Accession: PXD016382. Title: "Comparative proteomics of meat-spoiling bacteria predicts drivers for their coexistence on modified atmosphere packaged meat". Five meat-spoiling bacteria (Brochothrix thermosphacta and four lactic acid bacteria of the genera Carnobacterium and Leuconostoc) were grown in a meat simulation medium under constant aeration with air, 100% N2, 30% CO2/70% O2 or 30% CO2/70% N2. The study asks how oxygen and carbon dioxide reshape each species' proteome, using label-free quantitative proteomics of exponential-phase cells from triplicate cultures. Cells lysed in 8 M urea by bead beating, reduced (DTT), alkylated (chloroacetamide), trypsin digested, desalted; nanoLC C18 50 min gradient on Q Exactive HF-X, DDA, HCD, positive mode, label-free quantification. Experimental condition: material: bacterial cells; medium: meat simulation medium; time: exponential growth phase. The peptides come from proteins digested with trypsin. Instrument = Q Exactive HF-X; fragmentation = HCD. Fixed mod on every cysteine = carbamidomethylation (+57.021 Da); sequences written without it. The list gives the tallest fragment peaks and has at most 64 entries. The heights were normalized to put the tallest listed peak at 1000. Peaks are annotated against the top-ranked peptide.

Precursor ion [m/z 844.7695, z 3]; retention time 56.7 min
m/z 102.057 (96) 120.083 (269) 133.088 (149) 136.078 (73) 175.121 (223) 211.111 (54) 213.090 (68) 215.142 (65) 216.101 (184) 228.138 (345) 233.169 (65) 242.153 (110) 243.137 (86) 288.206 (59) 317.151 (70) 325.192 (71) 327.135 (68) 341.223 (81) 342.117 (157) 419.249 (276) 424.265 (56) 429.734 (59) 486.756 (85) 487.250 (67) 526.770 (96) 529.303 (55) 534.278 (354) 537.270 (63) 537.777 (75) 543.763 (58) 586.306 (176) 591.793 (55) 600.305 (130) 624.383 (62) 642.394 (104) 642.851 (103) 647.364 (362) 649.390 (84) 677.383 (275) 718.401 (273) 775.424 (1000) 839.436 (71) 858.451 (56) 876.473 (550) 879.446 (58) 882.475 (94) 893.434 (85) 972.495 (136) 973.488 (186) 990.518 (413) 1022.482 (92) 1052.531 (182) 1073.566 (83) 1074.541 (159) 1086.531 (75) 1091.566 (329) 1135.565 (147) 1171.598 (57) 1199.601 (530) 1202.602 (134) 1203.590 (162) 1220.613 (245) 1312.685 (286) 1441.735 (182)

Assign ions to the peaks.
175.12 -> y1; 288.21 -> y2; 419.25 -> y3; 534.28 -> y4; 647.36 -> y5; 718.40 -> y6; 775.42 -> y7; 876.47 -> y8; 990.52 -> y9; 1091.57 -> y10; 1220.61 -> y11; 228.14 -> b2; 341.22 -> b3; 677.38 -> b6; 1052.53 -> b9; 526.77 -> b9^2; 1199.60 -> b10; 600.31 -> b10^2; 1312.69 -> b11; 1441.74 -> b12; 879.45 -> b15^2; 429.73 -> y8-18^2; 973.49 -> y9-17; 486.76 -> y9-18^2; 487.25 -> y9-17^2; 1073.57 -> y10-18; 1074.54 -> y10-17; 537.78 -> y10-17^2; 1202.60 -> y11-18; 1203.59 -> y11-17; 211.11 -> b2-17; 591.79 -> b10-17^2; 649.39 -> a6; 215.14 -> internal IE-28; 216.10 -> internal TN; 242.15 -> internal LQ; 243.14 -> internal IE; 317.15 -> internal TNT; 102.06 -> immonium E; 120.08 -> immonium F; 136.08 -> immonium Y

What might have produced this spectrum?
{"LNLQAHPYDFIETNTGAIDMIR": "firm, 99%"}